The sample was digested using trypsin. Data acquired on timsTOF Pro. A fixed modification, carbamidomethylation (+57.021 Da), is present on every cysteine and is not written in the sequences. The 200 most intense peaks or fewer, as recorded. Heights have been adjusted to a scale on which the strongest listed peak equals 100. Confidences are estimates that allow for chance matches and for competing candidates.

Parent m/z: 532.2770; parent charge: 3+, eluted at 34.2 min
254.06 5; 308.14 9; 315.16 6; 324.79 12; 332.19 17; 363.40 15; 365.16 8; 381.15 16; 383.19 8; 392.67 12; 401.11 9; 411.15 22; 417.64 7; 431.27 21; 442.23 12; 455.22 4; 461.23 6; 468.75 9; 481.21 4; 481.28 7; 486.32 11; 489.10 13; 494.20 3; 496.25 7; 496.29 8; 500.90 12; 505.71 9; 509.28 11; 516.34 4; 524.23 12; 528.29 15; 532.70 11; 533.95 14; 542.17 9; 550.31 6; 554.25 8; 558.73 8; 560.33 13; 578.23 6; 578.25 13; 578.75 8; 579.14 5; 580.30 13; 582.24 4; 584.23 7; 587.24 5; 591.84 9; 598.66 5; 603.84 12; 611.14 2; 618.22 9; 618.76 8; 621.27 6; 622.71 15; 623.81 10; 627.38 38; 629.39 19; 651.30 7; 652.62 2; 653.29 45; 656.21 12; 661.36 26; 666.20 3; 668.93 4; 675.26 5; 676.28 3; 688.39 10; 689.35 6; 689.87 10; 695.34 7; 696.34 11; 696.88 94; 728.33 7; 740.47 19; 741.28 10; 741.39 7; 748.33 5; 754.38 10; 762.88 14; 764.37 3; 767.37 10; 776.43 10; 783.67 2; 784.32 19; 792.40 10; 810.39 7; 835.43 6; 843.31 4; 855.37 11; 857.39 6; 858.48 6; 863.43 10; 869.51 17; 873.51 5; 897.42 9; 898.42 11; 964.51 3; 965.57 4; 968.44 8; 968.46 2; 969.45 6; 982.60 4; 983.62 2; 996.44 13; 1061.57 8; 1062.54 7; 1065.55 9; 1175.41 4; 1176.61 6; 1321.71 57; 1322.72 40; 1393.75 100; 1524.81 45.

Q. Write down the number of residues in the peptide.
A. 15 residues in total.

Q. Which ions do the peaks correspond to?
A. 332.19 y(3), 431.27 y(4), 627.38 y(6), 740.47 y(7), 869.51 y(8), 982.60 y(9), 560.33 y(10)++, 603.84 y(11)++, 1321.71 y(12), 661.36 y(12)++, 696.88 y(13)++, 855.37 b(8), 968.44 b(9), 689.35 b(13)++, 315.16 y(3)-NH3, 965.57 y(9)-NH3, 481.28 int PVVNA, 1322.72 y(12) isotope

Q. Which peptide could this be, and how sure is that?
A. AMADSHLELPVVNAK
Confidence in the match: almost certain, 99%
Other candidates: n/a

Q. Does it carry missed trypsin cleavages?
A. No missed sites.